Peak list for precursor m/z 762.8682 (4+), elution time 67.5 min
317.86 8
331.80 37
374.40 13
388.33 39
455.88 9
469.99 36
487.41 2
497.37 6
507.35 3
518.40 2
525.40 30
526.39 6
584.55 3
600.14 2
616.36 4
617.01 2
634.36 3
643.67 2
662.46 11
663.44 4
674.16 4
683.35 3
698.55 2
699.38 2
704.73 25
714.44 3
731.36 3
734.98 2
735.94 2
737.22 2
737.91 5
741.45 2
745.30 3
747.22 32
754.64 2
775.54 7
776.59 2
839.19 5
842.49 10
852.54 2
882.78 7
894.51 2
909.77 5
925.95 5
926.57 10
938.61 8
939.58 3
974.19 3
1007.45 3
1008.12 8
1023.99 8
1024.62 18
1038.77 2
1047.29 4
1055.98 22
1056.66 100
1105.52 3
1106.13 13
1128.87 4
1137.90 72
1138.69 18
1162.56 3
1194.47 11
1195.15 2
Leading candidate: (tmt)-ASHHIYPYSSSQDDEEWLRPVM(ox)R (confidence 99%)
Elemental formula: C131[13C]4H199N36[15N]O42S; Calculated monoisotopic mass: 3047.4399 Da; Explained intensity: 53%; Bond coverage: 12 of 22; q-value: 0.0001; Neutral mass: 3047.444 Da; Residues the ladder does not order: A1-S2, S9-Q12, W17-R19, P20-R23
Fragment annotation:
| m/z | ion |
|---|---|
| 331.80 | b4++ |
| 388.33 | b2 |
| 469.99 | b6++ |
| 497.37 | a3 |
| 507.35 | b3-H2O |
| 518.40 | y4 |
| 525.40 | b3 |
| 526.39 | b3 isotope |
| 616.36 | y9++ |
| 662.46 | b4 |
| 663.44 | b4 isotope |
| 704.73 | y17+++ |
| 731.36 | y11++ |
| 775.54 | b5 |
| 776.59 | b5 isotope |
| 842.49 | y20+++ |
| 925.95 | y15++ |
| 938.61 | b6 |
| 939.58 | b6 isotope |
| 974.19 | b15++ |
| 1007.45 | y16++ |
| 1038.77 | b16++ |
| 1055.98 | y17++ |
| 1137.90 | y18++ |
| 1194.47 | y19++ |

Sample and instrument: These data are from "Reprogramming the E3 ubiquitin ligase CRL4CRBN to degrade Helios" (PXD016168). The sample material stems from Homo sapiens. Conditions of this sample: run type: fraction series; strain: Jurkat; material: cells; health: T-cell acute lymphoblastic leukemia cell line; time: 4 hours; tmt channels: vehicle (DMSO) x3, ALV1 1 µM, ALV2 1 µM; fraction: 8. For digestion, trypsin was used. Spectra from Orbitrap Fusion Lumos, fragmentation method CID. Fragments were measured at unit resolution, so match them within 0.5 m/z.